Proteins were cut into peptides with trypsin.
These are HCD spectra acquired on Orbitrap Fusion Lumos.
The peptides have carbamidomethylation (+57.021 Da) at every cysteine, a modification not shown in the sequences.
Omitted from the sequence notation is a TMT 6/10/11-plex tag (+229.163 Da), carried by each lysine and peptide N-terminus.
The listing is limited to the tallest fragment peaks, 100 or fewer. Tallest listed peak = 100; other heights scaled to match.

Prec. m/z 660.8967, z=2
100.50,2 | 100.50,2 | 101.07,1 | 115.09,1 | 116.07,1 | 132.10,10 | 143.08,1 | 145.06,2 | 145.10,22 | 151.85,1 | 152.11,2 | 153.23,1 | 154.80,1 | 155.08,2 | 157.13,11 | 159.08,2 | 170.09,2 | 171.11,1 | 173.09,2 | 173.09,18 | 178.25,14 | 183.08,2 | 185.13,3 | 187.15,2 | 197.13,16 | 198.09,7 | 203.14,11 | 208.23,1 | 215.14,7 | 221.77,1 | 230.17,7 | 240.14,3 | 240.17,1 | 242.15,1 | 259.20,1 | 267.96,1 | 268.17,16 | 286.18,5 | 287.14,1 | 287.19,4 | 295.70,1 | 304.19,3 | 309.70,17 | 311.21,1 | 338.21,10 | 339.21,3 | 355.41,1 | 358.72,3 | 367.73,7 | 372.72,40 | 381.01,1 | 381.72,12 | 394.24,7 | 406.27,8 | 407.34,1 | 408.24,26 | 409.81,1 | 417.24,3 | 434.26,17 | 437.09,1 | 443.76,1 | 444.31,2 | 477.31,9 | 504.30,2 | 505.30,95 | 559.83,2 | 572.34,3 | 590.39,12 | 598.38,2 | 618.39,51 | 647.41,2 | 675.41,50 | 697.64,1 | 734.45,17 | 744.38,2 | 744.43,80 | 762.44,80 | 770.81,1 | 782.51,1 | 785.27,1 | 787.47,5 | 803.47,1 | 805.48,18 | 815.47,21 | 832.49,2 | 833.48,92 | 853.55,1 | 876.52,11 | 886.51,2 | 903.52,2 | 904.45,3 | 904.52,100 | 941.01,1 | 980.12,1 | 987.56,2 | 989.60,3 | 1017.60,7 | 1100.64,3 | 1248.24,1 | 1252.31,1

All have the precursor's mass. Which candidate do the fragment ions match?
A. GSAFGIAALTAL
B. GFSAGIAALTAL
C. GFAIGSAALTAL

GFAIGSAALTAL, labeled C.

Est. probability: 0.99
Peak annotations: 132.10 (y1); 203.14 (y2); 304.19 (y3); 287.19 (b1); 434.26 (b2); 505.30 (b3); 618.39 (b4); 675.41 (b5); 762.44 (b6); 833.48 (b7); 904.52 (b8); 1017.60 (b9); 185.13 (y2-H2O); 286.18 (y3-H2O); 744.43 (b6-H2O); 815.47 (b7-H2O); 886.51 (b8-H2O); 1100.64 (b10-H2O); 259.20 (a1); 406.27 (a2); 477.31 (a3); 590.39 (a4); 647.41 (a5); 734.45 (a6); 805.48 (a7); 876.52 (a8); 989.60 (a9); 115.09 (int AA-CO); 143.08 (int AA); 145.06 (int GS); 145.10 (int TA-CO); 155.08 (int TA-H2O); 159.08 (int SA); 171.11 (int IG); 173.09 (int TA); 187.15 (int LT-CO); 197.13 (int LT-H2O); 215.14 (int LT); 242.15 (int AIG); 287.14 (int GSAA); 230.17 (intact tag)